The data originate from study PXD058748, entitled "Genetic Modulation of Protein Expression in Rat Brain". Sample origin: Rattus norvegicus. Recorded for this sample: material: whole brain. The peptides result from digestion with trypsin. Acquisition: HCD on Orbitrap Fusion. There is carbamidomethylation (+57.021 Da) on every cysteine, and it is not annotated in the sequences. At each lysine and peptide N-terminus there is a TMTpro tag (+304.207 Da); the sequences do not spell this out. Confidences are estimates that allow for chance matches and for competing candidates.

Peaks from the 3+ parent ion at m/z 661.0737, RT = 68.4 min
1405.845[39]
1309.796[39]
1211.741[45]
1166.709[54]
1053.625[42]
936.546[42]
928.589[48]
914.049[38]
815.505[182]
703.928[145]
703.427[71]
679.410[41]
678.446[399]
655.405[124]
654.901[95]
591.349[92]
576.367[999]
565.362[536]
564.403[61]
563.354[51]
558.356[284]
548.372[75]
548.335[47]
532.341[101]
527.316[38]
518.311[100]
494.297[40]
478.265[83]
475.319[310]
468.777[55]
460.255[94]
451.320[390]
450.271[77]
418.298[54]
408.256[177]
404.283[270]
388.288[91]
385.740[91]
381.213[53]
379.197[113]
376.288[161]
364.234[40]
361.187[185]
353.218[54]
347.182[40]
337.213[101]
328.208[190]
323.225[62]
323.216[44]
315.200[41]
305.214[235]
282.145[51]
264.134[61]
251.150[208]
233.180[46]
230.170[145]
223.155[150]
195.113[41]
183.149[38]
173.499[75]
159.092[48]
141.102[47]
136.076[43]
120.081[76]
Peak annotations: 195.113: int. PP | 223.155: int. LH-CO | 251.150: int. LH | 264.134: int. PPS-H2O | 282.145: int. PPS | 305.214: cleaved tag | 364.234: int. LHL | 376.288: a1+ | 379.197: int. PPPS | 381.213: int. PPSV | 404.283: b1+ | 408.256: y4++ | 451.320: y1+ | 475.319: b2+ | 478.265: int. PPPSV | 494.297: int. PPSVL | 548.335: y2-NH3+ | 548.372: a3+ | 558.356: b3-H2O+ | 565.362: y2+ | 576.367: b3+ | 591.349: int. PPPSVL | 654.901: y9++ | 655.405: precursor-NH3+++ | 678.446: y3+ | 703.427: y10++ | 815.505: y4+ | 928.589: y5+ | 936.546: b7-H2O+ | 1053.625: b8+ | 1166.709: b9+ | 1211.741: y8+ | 1405.845: y10+
Top hit: VATPPPSVLHLNK (0.99)
Modifications: only the fixed ones | Calculated monoisotopic mass: 1980.2017 Da | Organism: Rattus norvegicus | Measured neutral mass: 1980.199 Da